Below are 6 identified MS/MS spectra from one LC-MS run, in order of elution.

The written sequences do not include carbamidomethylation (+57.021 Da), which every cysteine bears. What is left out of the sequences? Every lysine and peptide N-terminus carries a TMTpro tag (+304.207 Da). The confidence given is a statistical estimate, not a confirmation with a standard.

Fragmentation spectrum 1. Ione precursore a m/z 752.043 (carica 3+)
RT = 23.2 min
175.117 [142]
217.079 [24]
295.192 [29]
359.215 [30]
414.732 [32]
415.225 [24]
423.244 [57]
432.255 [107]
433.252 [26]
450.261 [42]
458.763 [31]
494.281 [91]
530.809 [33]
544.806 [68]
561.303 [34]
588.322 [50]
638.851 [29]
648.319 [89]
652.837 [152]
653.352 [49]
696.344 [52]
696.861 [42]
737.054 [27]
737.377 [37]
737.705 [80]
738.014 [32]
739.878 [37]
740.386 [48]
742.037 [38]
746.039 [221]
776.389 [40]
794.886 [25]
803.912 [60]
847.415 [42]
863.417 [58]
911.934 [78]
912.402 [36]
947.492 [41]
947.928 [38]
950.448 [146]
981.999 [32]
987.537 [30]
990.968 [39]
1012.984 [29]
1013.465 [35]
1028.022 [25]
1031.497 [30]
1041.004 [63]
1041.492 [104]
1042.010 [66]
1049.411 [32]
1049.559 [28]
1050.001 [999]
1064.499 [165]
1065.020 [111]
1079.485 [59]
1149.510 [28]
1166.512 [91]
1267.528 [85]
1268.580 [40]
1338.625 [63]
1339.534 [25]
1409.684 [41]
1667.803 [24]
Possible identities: {"RQQQAATSESSQSEASVR": "99%"}
What each peak is:
mz,ion
175.117,y1
217.079,internal SE
295.192,b2++
359.215,b3++
414.732,b4-NH3++
415.225,y4-NH3
423.244,b4++
432.255,y4
450.261,b5-NH3++
458.763,b5++
494.281,b6++
544.806,b7++
561.303,y5
588.322,b8++
648.319,y6
652.837,b9++
696.344,b10++
739.878,b11++
740.386,b11++ M+1
746.039,precursor-H2O+++
776.389,y7
794.886,b12-H2O++
803.912,b12++
847.415,b13++
863.417,y8
911.934,b14++
950.448,y9
987.537,b6
990.968,b16++
1031.497,b17-H2O++
1079.485,y10
1149.510,y11-NH3
1166.512,y11
1338.625,y13

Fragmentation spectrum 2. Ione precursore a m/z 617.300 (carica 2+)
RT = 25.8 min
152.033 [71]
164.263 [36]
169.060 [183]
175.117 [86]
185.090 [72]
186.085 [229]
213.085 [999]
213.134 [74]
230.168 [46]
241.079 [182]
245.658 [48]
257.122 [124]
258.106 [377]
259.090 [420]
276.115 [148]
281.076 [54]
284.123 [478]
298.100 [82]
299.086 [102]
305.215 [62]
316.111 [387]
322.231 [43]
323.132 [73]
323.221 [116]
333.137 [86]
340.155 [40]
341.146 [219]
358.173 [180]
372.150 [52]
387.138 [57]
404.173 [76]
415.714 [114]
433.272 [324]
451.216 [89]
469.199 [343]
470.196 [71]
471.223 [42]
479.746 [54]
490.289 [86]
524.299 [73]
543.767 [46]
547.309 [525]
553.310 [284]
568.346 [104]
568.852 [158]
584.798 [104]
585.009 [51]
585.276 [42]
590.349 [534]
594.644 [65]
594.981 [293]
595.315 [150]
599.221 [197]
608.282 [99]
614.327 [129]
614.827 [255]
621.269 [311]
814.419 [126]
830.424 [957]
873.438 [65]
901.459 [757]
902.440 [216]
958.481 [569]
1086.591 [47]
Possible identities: {"QGGAPDAGQE": "99%"}
What each peak is:
mz,ion
186.085,internal GGA
257.122,internal AGQ
258.106,y2-H2O
259.090,y2-NH3
276.115,y2
284.123,internal APD
316.111,y3-NH3
333.137,y3
372.150,internal DAGQ
404.173,y4
433.272,b1
469.199,internal PDAGQ
490.289,b2
547.309,b3
599.221,y6-NH3
830.424,b6
901.459,b7
958.481,b8

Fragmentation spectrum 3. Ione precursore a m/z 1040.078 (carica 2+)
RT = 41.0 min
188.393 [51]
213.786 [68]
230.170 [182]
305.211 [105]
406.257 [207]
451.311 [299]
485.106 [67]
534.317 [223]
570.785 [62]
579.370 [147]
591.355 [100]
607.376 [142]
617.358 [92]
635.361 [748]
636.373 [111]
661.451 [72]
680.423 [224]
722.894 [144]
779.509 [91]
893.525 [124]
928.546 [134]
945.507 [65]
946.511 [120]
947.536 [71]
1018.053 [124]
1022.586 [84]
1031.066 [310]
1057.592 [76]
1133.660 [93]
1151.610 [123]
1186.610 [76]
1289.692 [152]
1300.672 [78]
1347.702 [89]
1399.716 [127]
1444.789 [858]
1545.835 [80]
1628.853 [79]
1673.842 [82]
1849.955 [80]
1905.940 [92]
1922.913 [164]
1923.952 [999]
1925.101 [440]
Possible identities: {"TQTPPVEENVTQK": "99%"}
What each peak is:
mz,ion
305.211,intact tag
406.257,b1
451.311,y1
534.317,b2
579.370,y2
607.376,a3
617.358,b3-H2O
635.361,b3
680.423,y3
722.894,y10++
779.509,y4
893.525,y5
928.546,b6
1022.586,y6
1031.066,precursor-H2O++
1057.592,b7
1151.610,y7
1186.610,b8
1300.672,b9
1399.716,b10
1444.789,y10
1545.835,y11
1628.853,b12

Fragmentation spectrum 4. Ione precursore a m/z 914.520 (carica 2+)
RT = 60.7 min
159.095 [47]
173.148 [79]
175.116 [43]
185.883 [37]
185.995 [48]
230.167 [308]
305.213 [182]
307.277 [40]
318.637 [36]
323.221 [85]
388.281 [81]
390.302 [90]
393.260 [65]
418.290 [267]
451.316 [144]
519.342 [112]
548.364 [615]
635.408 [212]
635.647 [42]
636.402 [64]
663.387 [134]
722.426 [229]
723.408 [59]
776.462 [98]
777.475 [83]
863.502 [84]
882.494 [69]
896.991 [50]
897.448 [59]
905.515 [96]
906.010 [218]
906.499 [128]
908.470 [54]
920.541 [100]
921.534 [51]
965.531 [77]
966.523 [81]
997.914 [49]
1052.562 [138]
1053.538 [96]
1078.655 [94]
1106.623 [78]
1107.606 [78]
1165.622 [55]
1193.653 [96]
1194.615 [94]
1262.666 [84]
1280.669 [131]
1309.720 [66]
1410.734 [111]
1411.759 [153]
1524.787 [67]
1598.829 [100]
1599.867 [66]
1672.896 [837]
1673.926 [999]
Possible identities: {"LTGSLSGWSSPK": "99%"}
What each peak is:
mz,ion
305.213,intact tag
390.302,a1
418.290,b1
451.316,y1
519.342,b2
548.364,y2
635.408,y3
663.387,b4
722.426,y4
776.462,b5
863.502,b6
905.515,precursor-H2O++
906.010,precursor-NH3++
920.541,b7
965.531,y6
1052.562,y7
1106.623,b8
1165.622,y8
1193.653,b9
1262.666,b10-H2O
1280.669,b10
1309.720,y10
1410.734,y11

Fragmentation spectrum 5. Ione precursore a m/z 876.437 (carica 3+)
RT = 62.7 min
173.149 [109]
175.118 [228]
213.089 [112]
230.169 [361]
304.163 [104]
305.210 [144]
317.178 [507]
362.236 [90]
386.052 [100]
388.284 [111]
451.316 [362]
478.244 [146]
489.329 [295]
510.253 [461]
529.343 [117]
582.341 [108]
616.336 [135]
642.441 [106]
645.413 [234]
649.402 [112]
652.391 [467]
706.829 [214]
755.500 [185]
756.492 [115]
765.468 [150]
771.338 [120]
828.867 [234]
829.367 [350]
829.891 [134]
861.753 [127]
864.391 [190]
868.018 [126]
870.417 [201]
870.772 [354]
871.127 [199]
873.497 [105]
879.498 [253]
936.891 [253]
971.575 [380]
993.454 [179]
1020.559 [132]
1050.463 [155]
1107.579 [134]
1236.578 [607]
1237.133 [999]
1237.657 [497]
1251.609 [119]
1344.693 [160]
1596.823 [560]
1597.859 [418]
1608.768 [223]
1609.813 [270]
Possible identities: {"GRDPSSDTYEEDSELLLQIR": "90%"}
What each peak is:
mz,ion
175.118,y1
305.210,intact tag
317.178,b3++
362.236,b1
510.253,b7++
529.343,y4
616.336,b3-NH3
642.441,y5
706.829,b10++
755.500,y6
771.338,b11++
828.867,b12++
829.367,b12++ M+1
870.417,precursor-H2O+++
870.772,precursor-NH3+++
936.891,b14++
971.575,y8
993.454,b15++
1344.693,y11

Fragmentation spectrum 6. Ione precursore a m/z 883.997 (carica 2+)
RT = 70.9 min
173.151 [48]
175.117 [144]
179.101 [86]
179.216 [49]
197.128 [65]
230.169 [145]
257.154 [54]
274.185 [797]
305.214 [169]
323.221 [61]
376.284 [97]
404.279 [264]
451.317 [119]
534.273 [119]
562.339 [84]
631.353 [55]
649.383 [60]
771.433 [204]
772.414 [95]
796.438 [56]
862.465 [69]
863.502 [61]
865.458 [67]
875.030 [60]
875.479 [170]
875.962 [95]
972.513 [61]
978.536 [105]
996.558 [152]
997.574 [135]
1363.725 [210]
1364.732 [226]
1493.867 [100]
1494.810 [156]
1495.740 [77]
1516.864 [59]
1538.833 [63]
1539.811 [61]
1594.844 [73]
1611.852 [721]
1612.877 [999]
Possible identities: {"VGTSFSIPVVSDVR": "90%"}
What each peak is:
mz,ion
175.117,y1
257.154,y2-NH3
274.185,y2
305.214,intact tag
376.284,a1
404.279,b1
562.339,b3
649.383,b4
771.433,y7
796.438,b5
865.458,b6-H2O
875.479,precursor-NH3++
978.536,b7-H2O
996.558,b7
1363.725,y13
1364.732,y13 M+1

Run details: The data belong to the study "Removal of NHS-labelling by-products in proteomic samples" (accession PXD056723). Species listed for the study: Homo sapiens and Bos taurus. Conditions of this sample: strain: Expi293; material: cell line tryptic peptides; treatment: Tris quench. Proteins were subjected to digestion with trypsin. Spectra were recorded on Orbitrap Ascend using HCD fragmentation.